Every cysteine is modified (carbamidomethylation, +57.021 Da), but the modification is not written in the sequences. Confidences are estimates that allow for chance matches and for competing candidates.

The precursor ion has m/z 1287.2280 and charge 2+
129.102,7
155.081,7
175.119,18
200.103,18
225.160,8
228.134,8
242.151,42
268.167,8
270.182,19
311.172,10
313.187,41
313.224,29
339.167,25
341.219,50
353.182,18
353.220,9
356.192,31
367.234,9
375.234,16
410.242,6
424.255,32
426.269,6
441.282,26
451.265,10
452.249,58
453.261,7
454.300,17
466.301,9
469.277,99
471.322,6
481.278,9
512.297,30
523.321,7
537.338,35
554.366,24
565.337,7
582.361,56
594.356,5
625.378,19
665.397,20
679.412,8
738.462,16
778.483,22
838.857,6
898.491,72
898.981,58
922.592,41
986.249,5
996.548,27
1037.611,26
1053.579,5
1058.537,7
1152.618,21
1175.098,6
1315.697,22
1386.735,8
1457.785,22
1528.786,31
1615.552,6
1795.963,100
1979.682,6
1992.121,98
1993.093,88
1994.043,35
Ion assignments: 175.119: y1 +R | 375.234: y3 +SL | 512.297: y4 +H | 625.378: y5 +I | 738.462: y6 +L | 922.592: y8 +AL | 1037.611: y9 +D | 1315.697: y11 +YD | 1386.735: y12 +A | 1457.785: y13 +A | 1795.963: y17 | 898.491: y17²⁺ | 996.548: y19²⁺ +PV | 270.182: b3 +GVI | 469.277: b5 +QA | 582.361: b6 +L | 679.412: b7 +P | 778.483: b8 +V | 451.265: b5-H2O | 452.249: b5-NH3 | 565.337: b6-NH3 | 129.102: a2 | 441.282: a5 | 554.366: a6 | 155.081: internal PG | 200.103: internal QA | 242.151: internal IQ | 268.167: internal PGL | 313.187: internal IQA | 341.219: internal VIQ | 367.234: internal VPGL | 410.242: internal QALP | 426.269: internal IQAL | 481.278: internal PGLAAA
Proposed sequence: GVIQALPVPGLAAAYDDALLIHSLR - high
Cleavages seen: 15 of 24
Protein's organism: Homo sapiens
Measured neutral mass: 2572.441 Da
Order not fixed by the main ion series: G1-I3, Q4-A5, P9-A12, Y15-D16, A18-L19, S23-L24

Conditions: Taxon: Homo sapiens. Precursor fragmentation: HCD.